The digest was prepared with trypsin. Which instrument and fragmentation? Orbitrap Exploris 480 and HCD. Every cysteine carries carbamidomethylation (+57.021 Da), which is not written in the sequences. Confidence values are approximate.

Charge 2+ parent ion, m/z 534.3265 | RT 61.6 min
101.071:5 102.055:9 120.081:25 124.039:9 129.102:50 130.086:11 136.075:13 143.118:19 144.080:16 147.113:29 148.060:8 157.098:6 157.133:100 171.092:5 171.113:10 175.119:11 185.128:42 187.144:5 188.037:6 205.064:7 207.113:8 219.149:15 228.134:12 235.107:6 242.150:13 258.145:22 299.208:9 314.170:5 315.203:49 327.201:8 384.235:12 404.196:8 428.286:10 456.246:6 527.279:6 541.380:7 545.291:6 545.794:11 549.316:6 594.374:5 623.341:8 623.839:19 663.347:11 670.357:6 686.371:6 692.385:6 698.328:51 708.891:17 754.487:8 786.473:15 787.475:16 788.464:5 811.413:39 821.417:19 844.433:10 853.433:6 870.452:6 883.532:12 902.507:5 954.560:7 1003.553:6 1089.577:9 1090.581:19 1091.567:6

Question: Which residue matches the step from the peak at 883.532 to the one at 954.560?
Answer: Peak-to-peak difference 71.028; matches alanine (A), residue mass 71.037.

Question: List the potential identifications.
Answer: LAENVLIPAK
ID confidence: 99%
Lower-ranked matches: -

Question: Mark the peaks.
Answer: E immonium at 102.055 | y1-H2O at 129.102 | y1-NH3 at 130.086 | y1 at 147.113 | a2 at 157.133 | b2 at 185.128 | b3 at 314.170 | y3 at 315.203 | int(NVL) at 327.201 | y4 at 428.286 | int(ENVL) at 456.246 | b5 at 527.279 | b6-NH3 at 623.341 | y7 at 754.487 | y8 at 883.532 | y9 at 954.560

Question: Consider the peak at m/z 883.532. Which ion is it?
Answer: At m/z 883.532: y8, corresponding to the last 8 residues (ENVLIPAK), charge 1+.

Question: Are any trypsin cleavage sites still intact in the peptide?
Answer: There are none.